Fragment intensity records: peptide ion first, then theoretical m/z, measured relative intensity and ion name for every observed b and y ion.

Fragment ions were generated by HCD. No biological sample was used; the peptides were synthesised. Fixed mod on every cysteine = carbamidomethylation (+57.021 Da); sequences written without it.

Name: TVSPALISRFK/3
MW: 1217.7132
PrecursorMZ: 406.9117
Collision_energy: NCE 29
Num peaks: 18
147.113 100 y1
201.123 410 b2
288.155 60 b3
294.181 50 y2
325.703 40 y5^2+
382.245 60 y6^2+
417.763 110 y7^2+
450.282 50 y3
456.245 30 b5
466.290 769 y8^2+
509.806 999 y9^2+
537.314 609 y4
559.340 40 y10^2+
569.329 20 b6
650.398 739 y5
763.482 460 y6
834.520 460 y7
931.572 40 y8

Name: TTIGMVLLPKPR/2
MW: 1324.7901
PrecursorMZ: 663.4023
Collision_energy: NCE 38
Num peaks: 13
175.119 959 y1
203.103 370 b2
272.172 200 y2
400.267 30 y3
497.319 769 y4
504.249 20 b5
603.317 30 b6
610.404 390 y5
723.488 759 y6
822.556 480 y7
953.596 220 y8
1010.618 999 y9
1123.702 280 y10

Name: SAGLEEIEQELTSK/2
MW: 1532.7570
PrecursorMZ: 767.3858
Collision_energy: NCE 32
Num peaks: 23
147.113 90 y1
159.076 310 b2
216.098 999 b3
234.145 210 y2
329.182 200 b4
335.193 400 y3
448.277 280 y4
458.225 110 b5
474.256 10 y8^2+
577.319 220 y5
587.267 110 b6
688.351 110 y12^2+
700.351 40 b7
705.378 290 y6
829.394 20 b8
834.420 729 y7
947.504 539 y8
957.452 20 b9
1076.547 579 y9
1086.495 10 b10
1205.590 709 y10
1318.674 50 y11
1375.695 130 y12

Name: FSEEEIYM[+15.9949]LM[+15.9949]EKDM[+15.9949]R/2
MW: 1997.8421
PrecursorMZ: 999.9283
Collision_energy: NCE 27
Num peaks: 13
322.154 999 y2
437.181 272 y3
493.193 91 b4
565.276 182 y4
622.235 182 b5
694.319 91 y5
735.320 363 b6
753.836 363 y11^2+
818.357 182 y12^2+
841.354 182 y6
954.438 454 y7
1101.474 182 y8
1264.537 363 y9

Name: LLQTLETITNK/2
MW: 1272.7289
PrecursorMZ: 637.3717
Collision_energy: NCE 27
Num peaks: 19
147.113 76 y1
227.175 863 b2
261.156 212 y2
355.234 424 b3
362.203 560 y3
409.735 45 y7^2+
456.282 212 b4
475.287 227 y4
524.288 484 y9^2+
569.366 76 b5
576.335 500 y5
580.830 121 y10^2+
698.408 30 b6
705.378 711 y6
799.456 15 b7
818.462 439 y7
919.509 999 y8
1047.568 741 y9
1160.652 76 y10

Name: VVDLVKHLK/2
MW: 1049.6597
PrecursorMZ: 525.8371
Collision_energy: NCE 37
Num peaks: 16
147.113 220 y1
199.144 450 b2
260.197 190 y2
314.171 569 b3
369.255 150 y6^2+
397.256 899 y3
426.769 270 y7^2+
427.255 180 b4
476.303 220 y8^2+
525.351 450 y4
624.419 380 y5
737.503 280 y6
791.477 20 b7
852.530 999 y7
904.561 20 b8
951.599 170 y8

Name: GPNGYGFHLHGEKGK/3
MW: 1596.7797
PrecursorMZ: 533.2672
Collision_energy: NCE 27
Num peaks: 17
147.113 113 y1
155.081 206 b2
204.134 82 y2
269.124 41 b3
326.146 72 b4
328.180 72 y6^2+
332.229 31 y3
384.722 31 y7^2+
453.251 41 y8^2+
518.293 124 y5
526.785 93 y9^2+
555.296 433 y10^2+
636.828 288 y11^2+
655.352 144 y6
665.339 896 y12^2+
722.360 999 y13^2+
768.436 41 y7

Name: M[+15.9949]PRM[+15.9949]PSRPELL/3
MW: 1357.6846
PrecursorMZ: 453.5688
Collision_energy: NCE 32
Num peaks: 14
132.102 290 y1
245.186 30 y2
274.620 30 b4^2+
401.197 30 b3
444.713 40 b7^2+
479.755 60 y8^2+
493.239 20 b8^2+
548.232 20 b4
557.760 999 b9^2+
606.332 70 y10^2+
614.302 200 b10^2+
627.382 20 y5
714.414 10 y6
811.467 70 y7

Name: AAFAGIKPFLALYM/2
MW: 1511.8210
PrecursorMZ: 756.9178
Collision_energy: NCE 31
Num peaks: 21
143.081 30 b2
150.058 140 y1
290.150 170 b3
313.122 999 y2
361.187 70 b4
418.208 160 b5
426.206 30 y3
508.800 60 b10^2+
531.293 220 b6
544.319 70 b11^2+
548.317 10 y9^2+
659.388 50 b7
757.395 20 y6
854.448 20 y7
903.509 40 b9
982.543 30 y8
1016.593 90 b10
1087.630 420 b11
1152.649 40 y10
1200.714 290 b12
1223.686 20 y11

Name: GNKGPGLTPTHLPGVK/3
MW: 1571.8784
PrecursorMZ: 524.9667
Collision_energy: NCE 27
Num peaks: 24
147.113 407 y1
172.072 74 b2
300.167 74 b3
325.703 111 y6^2+
357.188 148 b4
363.201 74 b8^2+
400.255 370 y4
424.753 666 y8^2+
475.277 185 y9^2+
513.340 148 y5
530.780 74 b11^2+
560.330 74 y11^2+
587.322 74 b12^2+
608.856 481 y12^2+
624.346 185 b7
637.367 999 y13^2+
650.398 185 y6
664.359 74 b14^2+
701.414 259 y14^2+
713.894 111 b15^2+
725.394 185 b8
751.446 111 y7
848.499 703 y8
949.547 111 y9

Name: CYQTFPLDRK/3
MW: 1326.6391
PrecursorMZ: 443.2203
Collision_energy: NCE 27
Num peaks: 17
147.113 20 y1
152.111 20 y2^2+
303.214 60 y2
314.692 529 y5^2+
324.101 100 b2
388.227 40 y6^2+
418.241 150 y3
438.751 30 y7^2+
452.160 150 b3
502.780 50 y8^2+
531.325 220 y4
553.208 290 b4
584.311 50 y9^2+
628.378 999 y5
700.276 30 b5
775.446 50 y6
876.494 30 y7

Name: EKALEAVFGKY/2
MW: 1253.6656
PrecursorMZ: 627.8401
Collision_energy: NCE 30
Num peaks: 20
182.081 913 y1
258.145 327 b2
310.176 448 y2
329.182 603 b3
367.198 672 y3
442.266 224 b4
514.266 964 y4
537.303 190 b10^2+
563.319 344 y10^2+
571.309 155 b5
613.334 327 y5
642.346 121 b6
684.372 620 y6
741.414 276 b7
813.414 655 y7
888.483 155 b8
926.498 551 y8
945.504 172 b9
997.535 999 y9
1073.599 52 b10

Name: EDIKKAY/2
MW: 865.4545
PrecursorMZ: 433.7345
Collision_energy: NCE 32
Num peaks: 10
182.081 999 y1
245.077 360 b2
253.118 150 y2
311.700 509 y5^2+
343.198 100 b6^2+
369.213 110 y6^2+
381.213 390 y3
509.308 470 y4
614.351 110 b5
685.388 150 b6